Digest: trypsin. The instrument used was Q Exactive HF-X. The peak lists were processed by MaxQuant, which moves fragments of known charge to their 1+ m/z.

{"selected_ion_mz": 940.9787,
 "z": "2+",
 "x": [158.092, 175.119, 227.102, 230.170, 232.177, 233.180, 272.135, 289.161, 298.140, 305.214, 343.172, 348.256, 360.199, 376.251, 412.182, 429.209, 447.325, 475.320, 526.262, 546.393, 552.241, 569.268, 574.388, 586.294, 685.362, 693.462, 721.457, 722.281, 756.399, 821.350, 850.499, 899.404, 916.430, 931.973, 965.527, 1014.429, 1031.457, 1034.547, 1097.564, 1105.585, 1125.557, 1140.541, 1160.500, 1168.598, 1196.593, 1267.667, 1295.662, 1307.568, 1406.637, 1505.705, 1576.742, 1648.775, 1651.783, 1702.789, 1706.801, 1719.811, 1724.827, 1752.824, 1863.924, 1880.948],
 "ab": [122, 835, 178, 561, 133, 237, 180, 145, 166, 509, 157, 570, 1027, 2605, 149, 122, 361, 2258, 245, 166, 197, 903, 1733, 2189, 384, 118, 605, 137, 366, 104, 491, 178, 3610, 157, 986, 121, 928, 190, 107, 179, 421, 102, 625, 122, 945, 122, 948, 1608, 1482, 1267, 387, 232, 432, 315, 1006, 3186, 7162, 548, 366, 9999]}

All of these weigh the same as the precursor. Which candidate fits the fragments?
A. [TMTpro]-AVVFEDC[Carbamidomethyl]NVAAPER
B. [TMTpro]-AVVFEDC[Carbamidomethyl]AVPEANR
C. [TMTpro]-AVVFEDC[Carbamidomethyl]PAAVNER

Answer B: [TMTpro]-AVVFEDC[Carbamidomethyl]AVPEANR. Matched fragment ions of the b and y series: 15 for A, 21 for B and 15 for C.

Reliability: 99%
Peak identities:
158.092  y1-NH3
175.119  y1
227.102  internal PE
272.135  y2-NH3
289.161  y2
298.140  internal PEA
305.214  intact tag
343.172  y3-NH3
348.256  a1
360.199  y3
376.251  b1
412.182  internal PEAN
447.325  a2
475.320  b2
546.393  a3
569.268  y5-NH3
574.388  b3
586.294  y5
685.362  y6
693.462  a4
721.457  b4
756.399  y7
850.499  b5
899.404  y8-NH3
916.430  y8
931.973  p-H2O++
965.527  b6
1014.429  y9-NH3
1031.457  y9
1097.564  a7
1125.557  b7
1160.500  y10
1168.598  a8
1196.593  b8
1267.667  a9
1295.662  b9
1307.568  y11
1406.637  y12
1505.705  y13
1880.948  p